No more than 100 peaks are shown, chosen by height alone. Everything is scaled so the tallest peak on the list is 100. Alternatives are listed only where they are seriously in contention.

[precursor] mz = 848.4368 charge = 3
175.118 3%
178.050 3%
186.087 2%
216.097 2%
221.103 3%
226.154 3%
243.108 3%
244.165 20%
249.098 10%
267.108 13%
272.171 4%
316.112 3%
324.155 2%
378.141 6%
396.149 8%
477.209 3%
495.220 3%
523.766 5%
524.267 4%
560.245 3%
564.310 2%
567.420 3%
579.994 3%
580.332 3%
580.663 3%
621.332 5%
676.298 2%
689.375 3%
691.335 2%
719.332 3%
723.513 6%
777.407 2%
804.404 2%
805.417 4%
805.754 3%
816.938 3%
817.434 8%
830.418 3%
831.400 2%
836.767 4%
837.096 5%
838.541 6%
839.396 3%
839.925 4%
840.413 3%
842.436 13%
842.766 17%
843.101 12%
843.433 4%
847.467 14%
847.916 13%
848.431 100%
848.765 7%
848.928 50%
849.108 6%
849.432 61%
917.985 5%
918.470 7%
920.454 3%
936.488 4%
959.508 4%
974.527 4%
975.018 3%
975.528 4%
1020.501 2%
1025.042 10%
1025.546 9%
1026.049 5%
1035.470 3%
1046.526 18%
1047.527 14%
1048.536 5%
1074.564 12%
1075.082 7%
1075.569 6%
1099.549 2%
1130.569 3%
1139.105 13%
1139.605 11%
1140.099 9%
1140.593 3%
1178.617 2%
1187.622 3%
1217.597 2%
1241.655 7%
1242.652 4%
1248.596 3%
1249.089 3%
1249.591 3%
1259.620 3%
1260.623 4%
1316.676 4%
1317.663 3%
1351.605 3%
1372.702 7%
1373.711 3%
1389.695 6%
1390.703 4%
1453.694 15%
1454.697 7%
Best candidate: EHEVTINLYKEIDSDKAVQSPK (very strong, 99%)
Mods: none | Chemical formula: C111H179N29O39 | Calculated monoisotopic mass: 2542.2915 Da | Explained intensity: 46% | Bond coverage: 12 of 21 | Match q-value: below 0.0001 | Protein: CS domain-containing protein (100114871, A0A7M7QHC0) | Position in protein: 55-76 | Taxon: Nasonia vitripennis | Residues whose order the peaks leave open: N7-L8, I12-D13, S14-S20, P21-K22
Assigned peaks: 244.165 = y2 | 959.508 = y9 | 1187.622 = y11 | 1316.676 = y12 | 804.404 = y14^2 | 917.985 = y16^2 | 974.527 = y17^2 | 1025.042 = y18^2 | 1074.564 = y19^2 | 1139.105 = y20^2 | 805.417 = y21^3 | 267.108 = b2 | 396.149 = b3 | 495.220 = b4 | 936.488 = b8 | 1099.549 = b9 | 226.154 = y2-H2O | 1130.569 = y20-NH3^2 | 249.098 = b2-H2O | 378.141 = b3-H2O | 477.209 = b4-H2O | 691.335 = b6-H2O | 918.470 = b8-H2O | 842.436 = p-H2O^3 | 848.431 = p^3 | 216.097 = QS internal | 805.754 = y21^3 M+1 | 842.766 = p-H2O^3 M+1 | 843.101 = p-H2O^3 M+2 | 843.433 = p-H2O^3 M+3 | 848.765 = p^3 M+1 | 1025.546 = y18^2 M+1 | 1026.049 = y18^2 M+2 | 1139.605 = y20^2 M+1 | 1140.099 = y20^2 M+2 | 1140.593 = y20^2 M+3

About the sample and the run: Sample organism: Nasonia vitripennis. Protease used: trypsin. Run on Q Exactive HF.